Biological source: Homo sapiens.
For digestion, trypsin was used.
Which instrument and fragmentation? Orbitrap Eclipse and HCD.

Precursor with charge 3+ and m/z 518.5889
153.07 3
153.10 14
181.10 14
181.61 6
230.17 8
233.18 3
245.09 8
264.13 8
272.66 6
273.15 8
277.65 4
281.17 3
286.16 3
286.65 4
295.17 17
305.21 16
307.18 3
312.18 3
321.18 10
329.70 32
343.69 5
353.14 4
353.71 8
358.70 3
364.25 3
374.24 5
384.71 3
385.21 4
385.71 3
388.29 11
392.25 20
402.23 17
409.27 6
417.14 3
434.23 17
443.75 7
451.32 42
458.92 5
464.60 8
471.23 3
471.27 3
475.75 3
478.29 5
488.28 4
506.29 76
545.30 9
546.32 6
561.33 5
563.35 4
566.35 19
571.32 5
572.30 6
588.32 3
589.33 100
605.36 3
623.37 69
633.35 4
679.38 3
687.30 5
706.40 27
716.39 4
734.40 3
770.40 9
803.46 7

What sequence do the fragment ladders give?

The precursor sits at m/z 518.5889 with charge 3+, so the neutral mass is 1552.745 Da.

y-ion series, C-terminus onward, starting at 19.018 (water plus a proton):
y1 451.32: +432.30 = K(+304.21)
y2 566.35: +115.03 = D
y3 623.37: +57.02 = G
y4 770.40: +147.03 = M(+15.99)
End of the y ladder to MH+: 783.35 = a gap, not read here

With a proton (1.007) as the starting point, the b ladder from the N-terminus reads:
b1 392.25: +391.24 = S with the terminal +304.21
b2 506.29: +114.04 = N
b3 687.30: +181.01 = T(+79.97)

Across the two ladders, b 687.30 to the complement of y 770.40: 97.06 = P

This spectrum was matched to (+304.21)-SNT(+79.97)PM(+15.99)GDK(+304.21), which has a computed mass of 1552.745 Da.

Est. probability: 0.99
Assigned peaks:
- y1, 451.32
- y2, 566.35
- y3, 623.37
- y4, 770.40
- y4^2, 385.71
- y5^2, 434.23
- b1, 392.25
- b2, 506.29
- b3, 687.30
- y3-H2O, 605.36
- y4-CH4SO, 706.40
- y4-CH4SO^2, 353.71
- y5-CH4SO, 803.46
- y5-CH4SO^2, 402.23
- y6-H3PO4^2, 475.75
- b2-H2O, 488.28
- b3-H3PO4, 589.33
- a1, 364.25
- a2, 478.29
- internal PM(+15.99), 245.09
- internal PM(+15.99)GD, 417.14
- intact tag, 305.21